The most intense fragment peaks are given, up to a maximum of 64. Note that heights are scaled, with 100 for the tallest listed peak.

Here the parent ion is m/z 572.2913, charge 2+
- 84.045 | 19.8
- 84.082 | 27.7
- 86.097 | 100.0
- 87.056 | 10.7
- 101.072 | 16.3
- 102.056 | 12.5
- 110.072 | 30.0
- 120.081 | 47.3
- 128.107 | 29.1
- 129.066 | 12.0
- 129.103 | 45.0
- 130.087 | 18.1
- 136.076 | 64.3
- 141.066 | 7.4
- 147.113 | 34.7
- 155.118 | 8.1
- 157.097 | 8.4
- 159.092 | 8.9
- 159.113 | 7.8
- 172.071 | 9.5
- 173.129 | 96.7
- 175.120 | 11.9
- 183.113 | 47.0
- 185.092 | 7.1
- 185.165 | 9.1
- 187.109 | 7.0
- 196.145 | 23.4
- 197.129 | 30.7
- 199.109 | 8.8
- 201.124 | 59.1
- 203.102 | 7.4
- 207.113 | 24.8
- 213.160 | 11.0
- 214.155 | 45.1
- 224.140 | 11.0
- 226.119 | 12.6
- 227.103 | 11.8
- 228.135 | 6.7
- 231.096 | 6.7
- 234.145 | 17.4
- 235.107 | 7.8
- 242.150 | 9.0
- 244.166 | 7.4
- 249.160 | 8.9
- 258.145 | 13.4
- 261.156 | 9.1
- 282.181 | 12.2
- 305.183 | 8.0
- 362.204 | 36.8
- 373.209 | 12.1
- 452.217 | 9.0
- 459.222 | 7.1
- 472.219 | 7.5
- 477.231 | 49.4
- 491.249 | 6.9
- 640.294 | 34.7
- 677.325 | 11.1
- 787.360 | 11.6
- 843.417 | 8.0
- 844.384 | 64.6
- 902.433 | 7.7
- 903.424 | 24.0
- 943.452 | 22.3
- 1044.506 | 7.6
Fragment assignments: immonium K-NH3 at 84.082 | GA-CO internal at 101.072 | immonium F at 120.081 | GA internal at 129.066 | y_1-H2O at 129.103 | y_1-NH3 at 130.087 | immonium Y at 136.076 | y_1 at 147.113 | VG internal at 157.097 | a_2 at 173.129 | b_2-H2O at 183.113 | b_2 at 201.124 | y_2 at 234.145 | TVG internal at 258.145 | b_3-H2O at 282.181 | y_3 at 305.183 | y_4 at 362.204 | y_5-H2O at 459.222 | y_5 at 477.231 | y_6 at 640.294 | y_7 at 787.360 | y_8 at 844.384 | y_9 at 943.452 | y_10 at 1044.506
Sequence: VTVGFYN[Deamidated]GASK
Est. probability: 0.99
Other contenders: none in contention
Formula: C52H78N12O17
Error: +6.3 ppm
Share of listed intensity explained: 56%
Backbone bonds with an ion: 10 of 10
Residues whose order the peaks leave open: none

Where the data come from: The proteins had been digested by trypsin. For these spectra the fragmentation method was HCD.